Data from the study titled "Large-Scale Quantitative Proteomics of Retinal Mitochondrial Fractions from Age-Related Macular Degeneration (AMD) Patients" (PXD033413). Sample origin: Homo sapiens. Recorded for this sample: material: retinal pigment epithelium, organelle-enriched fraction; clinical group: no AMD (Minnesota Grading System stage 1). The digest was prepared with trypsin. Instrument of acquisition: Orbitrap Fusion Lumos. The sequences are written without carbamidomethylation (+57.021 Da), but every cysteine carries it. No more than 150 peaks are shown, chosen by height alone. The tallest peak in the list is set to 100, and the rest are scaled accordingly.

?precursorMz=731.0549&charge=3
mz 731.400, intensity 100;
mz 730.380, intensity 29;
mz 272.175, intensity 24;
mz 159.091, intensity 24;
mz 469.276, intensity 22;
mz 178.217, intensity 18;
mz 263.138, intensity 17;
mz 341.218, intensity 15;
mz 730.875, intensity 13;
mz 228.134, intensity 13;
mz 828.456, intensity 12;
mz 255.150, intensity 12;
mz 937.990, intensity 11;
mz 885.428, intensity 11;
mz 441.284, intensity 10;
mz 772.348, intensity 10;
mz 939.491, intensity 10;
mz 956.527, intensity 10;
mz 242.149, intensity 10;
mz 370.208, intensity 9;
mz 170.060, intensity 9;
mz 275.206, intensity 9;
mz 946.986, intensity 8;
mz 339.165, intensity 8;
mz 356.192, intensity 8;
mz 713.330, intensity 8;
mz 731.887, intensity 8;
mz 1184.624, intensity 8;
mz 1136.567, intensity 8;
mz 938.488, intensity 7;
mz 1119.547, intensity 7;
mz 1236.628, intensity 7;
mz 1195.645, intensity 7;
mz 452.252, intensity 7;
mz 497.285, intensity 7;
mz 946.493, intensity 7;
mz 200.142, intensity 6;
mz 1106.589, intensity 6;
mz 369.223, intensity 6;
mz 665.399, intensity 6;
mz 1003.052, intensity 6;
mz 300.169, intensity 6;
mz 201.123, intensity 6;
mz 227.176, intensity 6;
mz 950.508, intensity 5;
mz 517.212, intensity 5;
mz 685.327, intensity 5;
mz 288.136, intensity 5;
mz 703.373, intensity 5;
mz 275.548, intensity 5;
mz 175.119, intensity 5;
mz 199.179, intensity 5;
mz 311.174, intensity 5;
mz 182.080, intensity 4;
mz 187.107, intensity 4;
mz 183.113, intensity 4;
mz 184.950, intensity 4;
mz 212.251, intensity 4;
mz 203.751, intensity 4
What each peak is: {"275.206": "y2", "665.399": "y5", "828.456": "y6", "1184.624": "y9", "946.493": "y15^2+", "300.169": "b2", "1136.567": "b9", "939.491": "y7-NH3", "937.990": "y15-NH3^2+", "1119.547": "b9-NH3", "272.175": "a2", "159.091": "imm. W", "938.488": "y15-NH3^2+ M+1", "946.986": "y15^2+ M+1"}
ID: WLQLTHEVEVQYYNIKK
Reliability: 99%
Mods: none
Formula: C103H155N25O28
Calculated monoisotopic mass: 2190.1473 Da
Explained intensity: 24%
Protein: Stromal interaction molecule 1 (STIM1, Q13586)
Location: 350-366
Measured neutral mass: 2190.143 Da
Stretches of unproven order: W1-L2, Q3-V8, V10-Q11, Y13-I15